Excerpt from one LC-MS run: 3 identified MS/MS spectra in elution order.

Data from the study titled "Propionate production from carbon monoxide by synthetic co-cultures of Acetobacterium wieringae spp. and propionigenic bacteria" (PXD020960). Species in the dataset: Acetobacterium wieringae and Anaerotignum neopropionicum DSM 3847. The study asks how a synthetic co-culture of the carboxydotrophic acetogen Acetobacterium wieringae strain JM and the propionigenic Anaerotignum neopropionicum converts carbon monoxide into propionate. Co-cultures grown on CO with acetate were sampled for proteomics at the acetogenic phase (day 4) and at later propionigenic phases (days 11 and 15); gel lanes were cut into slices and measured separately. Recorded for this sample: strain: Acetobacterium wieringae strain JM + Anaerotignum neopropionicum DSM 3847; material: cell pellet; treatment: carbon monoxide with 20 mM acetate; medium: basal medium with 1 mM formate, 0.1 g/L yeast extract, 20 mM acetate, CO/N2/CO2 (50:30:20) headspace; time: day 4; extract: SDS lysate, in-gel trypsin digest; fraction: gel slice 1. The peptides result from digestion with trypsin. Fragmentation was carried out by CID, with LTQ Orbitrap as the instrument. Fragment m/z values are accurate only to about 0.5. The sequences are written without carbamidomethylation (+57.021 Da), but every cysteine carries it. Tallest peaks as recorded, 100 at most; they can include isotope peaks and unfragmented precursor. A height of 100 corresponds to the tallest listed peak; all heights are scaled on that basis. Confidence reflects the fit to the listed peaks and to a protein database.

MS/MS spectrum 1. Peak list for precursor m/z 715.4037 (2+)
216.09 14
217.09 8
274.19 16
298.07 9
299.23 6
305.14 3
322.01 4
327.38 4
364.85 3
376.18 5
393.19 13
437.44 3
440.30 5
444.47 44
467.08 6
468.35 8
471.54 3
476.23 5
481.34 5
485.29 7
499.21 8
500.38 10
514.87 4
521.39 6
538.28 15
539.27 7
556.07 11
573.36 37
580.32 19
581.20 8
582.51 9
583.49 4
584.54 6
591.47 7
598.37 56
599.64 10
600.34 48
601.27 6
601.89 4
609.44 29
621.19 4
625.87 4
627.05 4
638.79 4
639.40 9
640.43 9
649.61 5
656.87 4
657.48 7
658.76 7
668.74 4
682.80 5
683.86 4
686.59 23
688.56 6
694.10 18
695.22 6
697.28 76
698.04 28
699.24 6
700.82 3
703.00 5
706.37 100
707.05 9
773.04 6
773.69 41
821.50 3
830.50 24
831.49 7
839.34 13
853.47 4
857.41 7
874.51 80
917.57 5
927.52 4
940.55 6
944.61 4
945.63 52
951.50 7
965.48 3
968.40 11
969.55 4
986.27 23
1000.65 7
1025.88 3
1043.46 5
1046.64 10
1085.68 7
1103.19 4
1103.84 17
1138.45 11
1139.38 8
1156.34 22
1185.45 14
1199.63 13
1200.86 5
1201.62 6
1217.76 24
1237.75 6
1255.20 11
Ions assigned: 274.19 -> y2; 444.47 -> y4; 573.36 -> y5; 686.59 -> y6; 773.69 -> y7; 874.51 -> y8; 945.63 -> y9; 1046.64 -> y10; 1103.84 -> y11; 1217.76 -> y12; 609.44 -> y12++; 327.38 -> b3; 485.29 -> b5; 657.48 -> b7; 927.52 -> y9-H2O; 1085.68 -> y11-H2O; 1199.63 -> y12-H2O; 468.35 -> b5-NH3; 538.28 -> b6-H2O; 639.40 -> b7-H2O; 1237.75 -> b13-H2O; 706.37 -> parent-H2O++
Plausible peptides: {"IVNGTATSLEGIVR": "99%"}
Modifications: none; Formula: C61H108N18O21; Calculated monoisotopic mass: 1428.7936 Da; Protein: Methyl-accepting chemotaxis protein PctB (pctB, A0A136WFJ3); Protein's organism: Anaerotignum neopropionicum

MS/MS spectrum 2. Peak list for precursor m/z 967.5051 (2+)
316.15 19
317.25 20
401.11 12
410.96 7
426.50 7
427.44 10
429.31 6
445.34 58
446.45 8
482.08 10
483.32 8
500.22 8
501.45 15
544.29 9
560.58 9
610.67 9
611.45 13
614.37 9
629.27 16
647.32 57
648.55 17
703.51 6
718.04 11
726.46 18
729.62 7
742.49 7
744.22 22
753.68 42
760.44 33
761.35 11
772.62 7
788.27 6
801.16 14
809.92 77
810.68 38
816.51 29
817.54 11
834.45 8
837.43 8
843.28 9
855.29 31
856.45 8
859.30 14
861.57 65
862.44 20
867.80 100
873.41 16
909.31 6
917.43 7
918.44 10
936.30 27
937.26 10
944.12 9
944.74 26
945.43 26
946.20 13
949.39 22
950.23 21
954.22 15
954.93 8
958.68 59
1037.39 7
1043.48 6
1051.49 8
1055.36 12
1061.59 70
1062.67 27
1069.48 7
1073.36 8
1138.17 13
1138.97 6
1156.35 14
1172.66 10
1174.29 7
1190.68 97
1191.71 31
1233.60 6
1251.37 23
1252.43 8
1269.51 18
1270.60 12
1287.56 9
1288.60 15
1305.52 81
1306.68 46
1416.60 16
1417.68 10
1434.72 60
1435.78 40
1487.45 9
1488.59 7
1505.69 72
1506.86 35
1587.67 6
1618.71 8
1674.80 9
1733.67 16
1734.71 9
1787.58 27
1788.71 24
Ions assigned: 317.25 -> y3; 445.34 -> y4; 647.32 -> y6; 760.44 -> y7; 861.57 -> y8; 1061.59 -> y10; 1190.68 -> y11; 1305.52 -> y12; 1434.72 -> y13; 718.04 -> y13++; 1505.69 -> y14; 753.68 -> y14++; 1618.71 -> y15; 809.92 -> y15++; 867.80 -> y16++; 917.43 -> y17++; 316.15 -> b3; 429.31 -> b4; 500.22 -> b5; 629.27 -> b6; 744.22 -> b7; 873.41 -> b8; 1073.36 -> b10; 1287.56 -> b12; 1674.80 -> b16; 742.49 -> y7-H2O; 1043.48 -> y10-H2O; 1172.66 -> y11-H2O; 1288.60 -> y12-NH3; 855.29 -> b8-H2O; 1269.51 -> b12-H2O; 958.68 -> parent-H2O++; 446.45 -> y4 13C; 761.35 -> y7 13C; 856.45 -> b8-H2O 13C; 862.44 -> y8 13C; 1062.67 -> y10 13C; 1191.71 -> y11 13C; 1270.60 -> b12-H2O 13C; 1306.68 -> y12 13C; 1435.78 -> y13 13C; 1506.86 -> y14 13C
Plausible peptides: {"TVDIAEDEVTTLSDKGIK": "99%"}
Modifications: none; Formula: C82H140N20O33; Calculated monoisotopic mass: 1932.9892 Da; Protein: Copper amine oxidase-like N-terminal domain-containing protein (CLNEO_01590, A0A136WHZ4); Protein's organism: Anaerotignum neopropionicum

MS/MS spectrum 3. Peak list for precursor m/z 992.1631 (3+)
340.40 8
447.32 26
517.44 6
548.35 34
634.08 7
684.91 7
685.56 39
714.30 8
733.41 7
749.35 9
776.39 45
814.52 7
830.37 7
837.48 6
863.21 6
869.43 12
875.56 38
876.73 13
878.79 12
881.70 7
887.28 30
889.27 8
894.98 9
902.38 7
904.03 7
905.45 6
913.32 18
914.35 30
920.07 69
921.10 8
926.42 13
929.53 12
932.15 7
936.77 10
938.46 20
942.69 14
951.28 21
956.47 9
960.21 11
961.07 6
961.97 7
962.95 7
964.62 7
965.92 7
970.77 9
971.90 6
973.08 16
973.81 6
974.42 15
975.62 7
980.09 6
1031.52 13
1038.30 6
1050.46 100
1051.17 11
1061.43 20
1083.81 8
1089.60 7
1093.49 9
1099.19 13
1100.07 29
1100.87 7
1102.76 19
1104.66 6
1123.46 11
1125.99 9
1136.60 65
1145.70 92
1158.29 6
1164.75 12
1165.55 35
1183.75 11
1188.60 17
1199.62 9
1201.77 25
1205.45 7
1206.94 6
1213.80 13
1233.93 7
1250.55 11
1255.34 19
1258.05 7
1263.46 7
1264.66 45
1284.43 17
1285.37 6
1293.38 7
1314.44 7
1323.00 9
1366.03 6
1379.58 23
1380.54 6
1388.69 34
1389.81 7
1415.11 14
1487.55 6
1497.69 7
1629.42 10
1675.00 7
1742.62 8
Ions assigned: 447.32 -> y4; 548.35 -> y5; 776.39 -> y7; 875.56 -> y8; 1102.76 -> y10; 1201.77 -> y11; 938.46 -> y18++; 1031.52 -> y20++; 1145.70 -> y22++; 1388.69 -> y26++; 685.56 -> b6; 1675.00 -> b16; 887.28 -> b17++; 1050.46 -> b20++; 1100.07 -> b21++; 1264.66 -> b24++; 1293.38 -> b25++; 1183.75 -> y11-H2O; 929.53 -> y18-H2O++; 1136.60 -> y22-H2O++; 878.79 -> b17-H2O++; 1284.43 -> b25-H2O++; 942.69 -> a9; 876.73 -> y8 13C
Plausible peptides: {"VVPFELPMGEGEAM[+15.9949]NGVVNIVDLTGSQR": "90%"}
Modifications: oxidation on M14; Formula: C128H208N34O43S2; Calculated monoisotopic mass: 2973.4576 Da